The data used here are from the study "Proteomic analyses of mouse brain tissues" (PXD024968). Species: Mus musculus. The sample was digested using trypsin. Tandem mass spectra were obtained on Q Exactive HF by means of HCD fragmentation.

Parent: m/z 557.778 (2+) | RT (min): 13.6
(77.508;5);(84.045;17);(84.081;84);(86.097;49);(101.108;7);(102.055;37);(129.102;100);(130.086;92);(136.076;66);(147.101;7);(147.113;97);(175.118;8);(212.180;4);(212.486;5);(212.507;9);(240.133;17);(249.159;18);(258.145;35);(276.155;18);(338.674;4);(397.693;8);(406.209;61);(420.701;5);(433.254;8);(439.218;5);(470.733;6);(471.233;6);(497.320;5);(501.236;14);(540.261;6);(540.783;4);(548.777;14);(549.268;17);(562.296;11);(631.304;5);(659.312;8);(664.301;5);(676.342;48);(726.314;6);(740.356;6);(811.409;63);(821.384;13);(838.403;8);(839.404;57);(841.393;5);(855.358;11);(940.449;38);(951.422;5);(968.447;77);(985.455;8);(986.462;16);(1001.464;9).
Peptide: LYRENYEK 99%
Calculated monoisotopic mass: 1113.5455 Da; Share of listed intensity explained: 82%; Bonds covered: 7 of 7; Protein match: Nebulin (Neb, A0A571BF58); Position in protein: 629-636; Protein's organism: Mus musculus
Ions assigned:
  129.102 y1-H2O
  147.113 y1
  130.086 y1-NH3
  84.081 immonium K-NH3
  968.447 b7
  136.076 immonium Y
  811.409 a6
  839.404 b6
  86.097 immonium L/I
  676.342 b5
  940.449 a7
  102.055 immonium E
  258.145 y2-H2O
  249.159 a2
  276.155 y2
  84.045 immonium E-H2O
  549.268 parent-NH3++
  501.236 y7++
  548.777 parent-H2O++
  821.384 b6-H2O
  562.296 b4
  1001.464 y7
  659.312 b5-NH3
  433.254 b3
  838.403 y6
  101.108 immonium K
  439.218 y3
  951.422 b7-NH3
  338.674 b5++